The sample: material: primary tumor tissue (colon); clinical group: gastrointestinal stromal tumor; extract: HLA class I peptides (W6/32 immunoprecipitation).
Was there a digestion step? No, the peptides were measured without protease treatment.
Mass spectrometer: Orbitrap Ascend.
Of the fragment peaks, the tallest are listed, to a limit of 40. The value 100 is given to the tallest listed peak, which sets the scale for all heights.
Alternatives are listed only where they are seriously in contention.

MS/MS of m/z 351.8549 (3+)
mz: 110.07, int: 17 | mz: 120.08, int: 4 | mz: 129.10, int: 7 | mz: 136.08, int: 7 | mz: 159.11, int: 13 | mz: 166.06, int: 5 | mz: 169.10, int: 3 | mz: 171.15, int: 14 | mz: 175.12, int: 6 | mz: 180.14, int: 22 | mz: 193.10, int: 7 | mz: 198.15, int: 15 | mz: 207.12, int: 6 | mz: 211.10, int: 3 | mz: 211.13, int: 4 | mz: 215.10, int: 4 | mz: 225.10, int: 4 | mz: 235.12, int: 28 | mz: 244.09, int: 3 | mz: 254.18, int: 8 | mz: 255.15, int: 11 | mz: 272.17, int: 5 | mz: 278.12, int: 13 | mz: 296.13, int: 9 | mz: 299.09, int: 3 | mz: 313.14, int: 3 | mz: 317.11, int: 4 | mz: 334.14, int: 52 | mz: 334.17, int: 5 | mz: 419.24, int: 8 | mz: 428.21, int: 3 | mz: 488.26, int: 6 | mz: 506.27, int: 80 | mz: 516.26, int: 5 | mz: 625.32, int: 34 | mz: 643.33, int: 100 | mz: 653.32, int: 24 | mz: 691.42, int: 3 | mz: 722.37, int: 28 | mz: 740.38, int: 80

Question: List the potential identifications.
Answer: VVDPHSFPR
Probability: 0.99
Alternatives: none found

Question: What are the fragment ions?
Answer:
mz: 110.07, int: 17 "H immonium" | mz: 120.08, int: 4 "F immonium" | mz: 129.10, int: 7 "unknown" | mz: 136.08, int: 7 "unknown" | mz: 159.11, int: 13 "unknown" | mz: 166.06, int: 5 "unknown" | mz: 169.10, int: 3 "unknown" | mz: 171.15, int: 14 "a(2)" | mz: 175.12, int: 6 "y(1)" | mz: 180.14, int: 22 "unknown" | mz: 193.10, int: 7 "unknown" | mz: 198.15, int: 15 "unknown" | mz: 207.12, int: 6 "internal PH-CO" | mz: 211.10, int: 3 "unknown" | mz: 211.13, int: 4 "unknown" | mz: 215.10, int: 4 "internal VD" | mz: 225.10, int: 4 "internal HS" | mz: 235.12, int: 28 "internal PH" | mz: 244.09, int: 3 "unknown" | mz: 254.18, int: 8 "unknown" | mz: 255.15, int: 11 "y(2)-NH3" | mz: 272.17, int: 5 "y(2)" | mz: 278.12, int: 13 "unknown" | mz: 296.13, int: 9 "unknown" | mz: 299.09, int: 3 "unknown" | mz: 313.14, int: 3 "unknown" | mz: 317.11, int: 4 "unknown" | mz: 334.14, int: 52 "unknown" | mz: 334.17, int: 5 "unknown" | mz: 419.24, int: 8 "y(3)" | mz: 428.21, int: 3 "y(7)^2" | mz: 488.26, int: 6 "y(4)-H2O" | mz: 506.27, int: 80 "y(4)" | mz: 516.26, int: 5 "unknown" | mz: 625.32, int: 34 "y(5)-H2O" | mz: 643.33, int: 100 "y(5)" | mz: 653.32, int: 24 "unknown" | mz: 691.42, int: 3 "unknown" | mz: 722.37, int: 28 "y(6)-H2O" | mz: 740.38, int: 80 "y(6)"

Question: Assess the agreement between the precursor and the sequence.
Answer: The mass error is +2.4 ppm, as the calculated m/z is 351.8541.

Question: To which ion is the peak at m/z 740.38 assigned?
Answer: Peak at m/z 740.38, assigned y(6): the last 6 residues (PHSFPR), charge 1+.

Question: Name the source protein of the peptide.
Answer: Non-structural maintenance of chromosomes element 4 homolog A (NSMCE4A, Q9NXX6), residues 292 to 300.

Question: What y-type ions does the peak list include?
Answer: y1, y2, y3, y4, y5, y6 and y7.